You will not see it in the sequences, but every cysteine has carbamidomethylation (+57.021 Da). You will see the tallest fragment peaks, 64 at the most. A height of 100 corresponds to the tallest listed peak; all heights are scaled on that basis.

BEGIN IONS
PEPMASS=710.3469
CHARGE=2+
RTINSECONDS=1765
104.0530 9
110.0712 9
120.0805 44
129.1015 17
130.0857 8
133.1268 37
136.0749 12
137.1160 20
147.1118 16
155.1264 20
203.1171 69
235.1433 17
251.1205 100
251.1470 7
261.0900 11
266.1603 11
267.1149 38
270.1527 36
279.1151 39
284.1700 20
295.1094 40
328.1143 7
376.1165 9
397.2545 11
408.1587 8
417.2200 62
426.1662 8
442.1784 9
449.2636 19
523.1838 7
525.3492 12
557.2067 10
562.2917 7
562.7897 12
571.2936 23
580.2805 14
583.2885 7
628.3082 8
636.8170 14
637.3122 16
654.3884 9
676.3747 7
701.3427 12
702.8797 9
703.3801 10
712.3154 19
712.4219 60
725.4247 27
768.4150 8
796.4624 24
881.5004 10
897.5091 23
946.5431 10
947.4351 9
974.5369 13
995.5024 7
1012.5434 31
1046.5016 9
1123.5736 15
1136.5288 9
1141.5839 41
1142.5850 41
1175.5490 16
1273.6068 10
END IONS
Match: FMEDTAAEKLHK
Estimated probability: 99%
Modifications: none
Formula: C62H98N16O20S
Error: -5.0 ppm
From protein: Aminoacylase-1 (ACY1, Q03154)
Residues: 210-221
Protein's organism: Homo sapiens
Neutral mass: 1418.679 Da
Stretches of unproven order: none
Peak assignments: 251.1205 is a(2), 120.0805 is immonium F, 1142.5850 is y(10) isotope, 1141.5839 is y(10), 279.1151 is b(2), 1012.5434 is y(9), 725.4247 is y(6), 796.4624 is y(7), 897.5091 is y(8), 571.2936 is y(10) 2+, 284.1700 is y(2), 449.2636 is y(8) 2+, 129.1015 is y(1)-H2O, 147.1118 is y(1), 1123.5736 is y(10)-H2O, 636.8170 is y(11) 2+, 701.3427 is precursor-H2O 2+, 562.7897 is y(10)-NH3 2+, 525.3492 is y(4), 266.1603 is y(2)-H2O, 261.0900 is internal ME, 397.2545 is y(3), 1273.6068 is b(11), 110.0712 is immonium H, 104.0530 is immonium M, 1136.5288 is b(10), 376.1165 is internal MED, 654.3884 is y(5), 408.1587 is b(3), 130.0857 is y(1)-NH3, 628.3082 is y(11)-NH3 2+, 995.5024 is y(9)-NH3, 251.1470 is internal LH, 523.1838 is b(4), 562.2917 is y(10)-H2O 2+

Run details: The sample was obtained from Homo sapiens. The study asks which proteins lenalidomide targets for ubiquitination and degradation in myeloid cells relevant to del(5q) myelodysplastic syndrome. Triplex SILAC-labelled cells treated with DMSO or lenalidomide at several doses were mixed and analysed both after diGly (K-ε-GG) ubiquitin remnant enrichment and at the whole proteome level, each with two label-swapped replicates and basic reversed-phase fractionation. Conditions of this sample: extract: whole proteome; method: triplex SILAC (light/medium/heavy), basic reversed-phase fractionation, Q Exactive; silac mix: light lenalidomide 1 uM, medium lenalidomide 10 uM, heavy DMSO; fraction: 19. For digestion, trypsin was used. Fragmentation method: HCD.